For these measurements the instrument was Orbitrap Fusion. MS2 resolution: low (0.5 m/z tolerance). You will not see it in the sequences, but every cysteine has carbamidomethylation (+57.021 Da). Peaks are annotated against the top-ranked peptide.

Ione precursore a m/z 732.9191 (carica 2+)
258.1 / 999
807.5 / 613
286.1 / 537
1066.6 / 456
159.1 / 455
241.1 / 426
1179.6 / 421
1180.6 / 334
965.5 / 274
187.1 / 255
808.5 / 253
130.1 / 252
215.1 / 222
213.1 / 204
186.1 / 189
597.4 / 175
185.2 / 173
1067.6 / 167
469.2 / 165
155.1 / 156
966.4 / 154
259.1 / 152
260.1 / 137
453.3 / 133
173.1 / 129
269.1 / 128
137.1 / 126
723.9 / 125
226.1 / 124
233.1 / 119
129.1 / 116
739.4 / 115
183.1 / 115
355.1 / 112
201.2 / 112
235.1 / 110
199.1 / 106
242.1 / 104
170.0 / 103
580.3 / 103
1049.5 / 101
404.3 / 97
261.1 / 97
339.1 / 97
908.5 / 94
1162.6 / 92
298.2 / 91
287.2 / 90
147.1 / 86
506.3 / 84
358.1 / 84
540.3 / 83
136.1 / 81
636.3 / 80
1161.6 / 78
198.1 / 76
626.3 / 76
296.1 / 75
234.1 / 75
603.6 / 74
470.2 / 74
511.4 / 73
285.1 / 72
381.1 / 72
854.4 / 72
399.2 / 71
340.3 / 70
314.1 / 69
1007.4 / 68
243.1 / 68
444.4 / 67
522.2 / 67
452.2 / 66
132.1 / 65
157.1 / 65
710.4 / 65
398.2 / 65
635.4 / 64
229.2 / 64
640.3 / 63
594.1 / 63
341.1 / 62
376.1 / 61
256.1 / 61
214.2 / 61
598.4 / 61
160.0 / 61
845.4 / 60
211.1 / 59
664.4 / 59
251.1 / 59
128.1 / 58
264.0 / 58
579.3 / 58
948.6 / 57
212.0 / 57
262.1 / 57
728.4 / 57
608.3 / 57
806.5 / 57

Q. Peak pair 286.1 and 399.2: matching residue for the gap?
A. A residue mass of 113.1, that of leucine or isoleucine (L/I), matches the observed gap of 113.1.

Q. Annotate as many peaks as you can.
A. y1-H2O = 137.1, y1 = 155.1, y2-NH3 = 251.1, a2 = 258.1, b2 = 286.1, y3 = 355.1, b3-H2O = 381.1, b3 = 399.2, y7++ = 404.3, y4-NH3 = 452.2, y4 = 469.2, y5-H2O = 579.3, y5-NH3 = 580.3, y5 = 597.4, y5 M+1 = 598.4, y6 = 710.4, prec-H2O++ = 723.9, y7 = 807.5, y7 M+1 = 808.5, y8 = 908.5, y9-NH3 = 948.6, y9 = 965.5, y9 M+1 = 966.4, y10-NH3 = 1049.5, y10 = 1066.6, y10 M+1 = 1067.6, y11-H2O = 1161.6, y11 = 1179.6, y11 M+1 = 1180.6

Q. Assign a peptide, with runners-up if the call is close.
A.
1. WVLTGTPIQNSLK(+8), 99%